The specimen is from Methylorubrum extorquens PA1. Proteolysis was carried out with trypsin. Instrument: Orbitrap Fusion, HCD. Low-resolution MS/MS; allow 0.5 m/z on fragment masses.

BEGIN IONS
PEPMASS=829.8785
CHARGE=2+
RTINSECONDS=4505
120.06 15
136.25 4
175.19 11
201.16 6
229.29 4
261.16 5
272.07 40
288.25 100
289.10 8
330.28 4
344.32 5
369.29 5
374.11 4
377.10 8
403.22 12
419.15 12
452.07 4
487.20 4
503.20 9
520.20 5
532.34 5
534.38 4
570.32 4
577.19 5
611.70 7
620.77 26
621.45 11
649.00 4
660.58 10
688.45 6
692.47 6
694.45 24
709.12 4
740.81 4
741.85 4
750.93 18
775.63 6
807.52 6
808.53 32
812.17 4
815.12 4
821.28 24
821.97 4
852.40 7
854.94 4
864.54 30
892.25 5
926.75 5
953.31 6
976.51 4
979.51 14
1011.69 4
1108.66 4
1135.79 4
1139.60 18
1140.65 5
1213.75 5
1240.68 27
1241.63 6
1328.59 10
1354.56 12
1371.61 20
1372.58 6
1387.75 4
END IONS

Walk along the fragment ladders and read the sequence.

Given a precursor m/z of 829.8785 and a charge of 2+, the neutral mass equals 1657.742 Da.

Series: y; read from: C-terminus; start: water plus a proton (19.018):
y1 175.19: +156.17 = R
y2 288.25: +113.06 = L/I
y3 403.22: +114.97 = D
y4 532.34: +129.12 = E
y5 660.58: +128.24 = K/Q
y6 807.52: +146.94 = F
y7 864.54: +57.02 = G
y8 979.51: +114.97 = D
y9 1139.60: +160.09 = C(+57.02)
y10 1240.68: +101.08 = T
y11 1387.75: +147.07 = F
Difference between MH+ and the last y ion: 271.00 = tentatively D + R, order unknown

Beginning at a proton (1.007), read the b ions from the N-terminus:
b2 272.07: +271.06 = tentatively D + R, order unknown
b3 419.15: +147.08 = F
b4 520.20: +101.05 = T
b 852.40: +332.20 = a stretch of undetermined residues
b 1371.61: +519.21 = a stretch of undetermined residues
The gap from the last b ion to the whole peptide (MH+, less water) is 269.13, which corresponds to tentatively L/I + R, order unknown

Result: [271.06]FTC(cam)DGF(K/Q)EDLR, incomplete where a mass is shown. Mass does not tell L from I, so L stands for either.

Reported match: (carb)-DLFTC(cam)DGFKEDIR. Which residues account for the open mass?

271.06: (carb)-DL, 271.117 by calculation
Total: 1657.741 Da calculated, 1657.742 Da from the precursor.

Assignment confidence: 85%
Annotation: 120.06 is F immonium; 175.19 is y1; 272.07 is b2; 288.25 is y2; 403.22 is y3; 419.15 is b3; 520.20 is b4; 532.34 is y4; 570.32 is y9²⁺; 620.77 is y10²⁺; 660.58 is y5; 694.45 is y11²⁺; 750.93 is y12²⁺; 807.52 is y6; 852.40 is b7; 864.54 is y7; 979.51 is y8; 1139.60 is y9; 1140.65 is y9 13C; 1240.68 is y10; 1241.63 is y10 13C; 1354.56 is b11-NH3; 1371.61 is b11; 1372.58 is b11 13C; 1387.75 is y11